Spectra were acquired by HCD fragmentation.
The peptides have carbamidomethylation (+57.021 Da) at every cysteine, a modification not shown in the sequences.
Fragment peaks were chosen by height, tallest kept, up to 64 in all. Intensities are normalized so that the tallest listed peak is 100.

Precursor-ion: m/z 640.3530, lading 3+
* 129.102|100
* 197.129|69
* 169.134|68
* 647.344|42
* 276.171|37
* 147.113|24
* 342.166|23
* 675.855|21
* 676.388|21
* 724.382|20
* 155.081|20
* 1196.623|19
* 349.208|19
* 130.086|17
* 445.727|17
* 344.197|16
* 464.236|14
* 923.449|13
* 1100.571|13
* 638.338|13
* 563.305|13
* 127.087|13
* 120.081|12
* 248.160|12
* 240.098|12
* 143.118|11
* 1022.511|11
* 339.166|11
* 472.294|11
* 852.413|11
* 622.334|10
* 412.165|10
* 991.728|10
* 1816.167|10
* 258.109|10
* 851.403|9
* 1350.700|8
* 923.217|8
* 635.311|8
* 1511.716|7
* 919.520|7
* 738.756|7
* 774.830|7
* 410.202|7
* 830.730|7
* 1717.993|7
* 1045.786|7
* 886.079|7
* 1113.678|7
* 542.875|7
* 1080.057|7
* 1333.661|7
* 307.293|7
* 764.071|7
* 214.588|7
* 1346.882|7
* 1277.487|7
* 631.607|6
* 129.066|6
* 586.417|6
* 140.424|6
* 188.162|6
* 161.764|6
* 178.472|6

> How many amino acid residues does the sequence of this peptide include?
Residue count: 18.

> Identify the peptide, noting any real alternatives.
PVFKPGPPTNAHIVDTTK (secure)

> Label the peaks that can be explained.
129.102 is y(1)-H2O, 197.129 is b(2), 169.134 is a(2), 647.344 is y(12)²⁺, 276.171 is b(5)-H2O²⁺, 147.113 is y(1), 675.855 is y(13)²⁺, 676.388 is y(6), 724.382 is y(14)²⁺, 155.081 is internal-PG, 1196.623 is y(11), 349.208 is y(3), 130.086 is y(1)-NH3, 344.197 is b(3), 464.236 is y(4), 638.338 is y(12)-H2O²⁺, 563.305 is y(5), 127.087 is internal-PG-CO, 120.081 is imm F, 248.160 is y(2), 472.294 is b(4), 622.334 is b(12)²⁺, 1350.700 is y(13), 410.202 is internal-PPTN